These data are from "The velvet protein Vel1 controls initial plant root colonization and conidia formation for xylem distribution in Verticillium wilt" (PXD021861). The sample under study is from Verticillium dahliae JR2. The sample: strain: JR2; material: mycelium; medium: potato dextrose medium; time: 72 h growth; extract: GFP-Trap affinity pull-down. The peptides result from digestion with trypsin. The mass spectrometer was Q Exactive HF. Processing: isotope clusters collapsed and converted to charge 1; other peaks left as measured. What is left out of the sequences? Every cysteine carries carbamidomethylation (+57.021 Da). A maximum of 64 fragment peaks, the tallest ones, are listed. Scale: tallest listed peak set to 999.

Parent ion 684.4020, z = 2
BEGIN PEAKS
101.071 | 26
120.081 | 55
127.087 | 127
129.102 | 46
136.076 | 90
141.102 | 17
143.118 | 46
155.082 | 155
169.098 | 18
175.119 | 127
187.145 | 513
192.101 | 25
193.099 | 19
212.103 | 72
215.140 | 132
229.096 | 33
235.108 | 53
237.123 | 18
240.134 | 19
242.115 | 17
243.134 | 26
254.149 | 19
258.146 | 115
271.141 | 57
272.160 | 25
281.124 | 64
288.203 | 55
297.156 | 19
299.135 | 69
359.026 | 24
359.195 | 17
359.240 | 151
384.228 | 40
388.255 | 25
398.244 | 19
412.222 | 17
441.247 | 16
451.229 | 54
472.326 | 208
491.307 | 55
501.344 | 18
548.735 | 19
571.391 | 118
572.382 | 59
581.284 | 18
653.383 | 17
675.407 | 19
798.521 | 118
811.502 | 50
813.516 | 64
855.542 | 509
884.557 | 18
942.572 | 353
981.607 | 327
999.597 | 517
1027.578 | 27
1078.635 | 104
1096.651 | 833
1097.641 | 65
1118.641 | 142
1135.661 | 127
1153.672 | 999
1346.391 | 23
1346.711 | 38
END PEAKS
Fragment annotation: [(1153.672, "y12"), (1096.651, "y11"), (999.597, "y10"), (187.145, "a2"), (855.542, "y8"), (942.572, "y9"), (472.326, "y4"), (155.082, "internal GP"), (359.240, "y3"), (215.140, "b2"), (1135.661, "y12-H2O"), (127.087, "internal GP-CO"), (175.119, "y1"), (571.391, "y5"), (798.521, "y7"), (258.146, "internal SGL"), (1078.635, "y11-H2O"), (212.103, "internal GPG"), (299.135, "internal GPGS"), (288.203, "y2"), (272.160, "b3"), (254.149, "b3-H2O"), (240.134, "internal SGL-H2O"), (412.222, "internal PGSGL"), (242.115, "internal PGS")]
Putative peptide: TLGPGSGLNVLALR
Estimated probability: 0.99
Modifications: none; Bonds covered: 11 of 13; Neutral mass: 1366.789 Da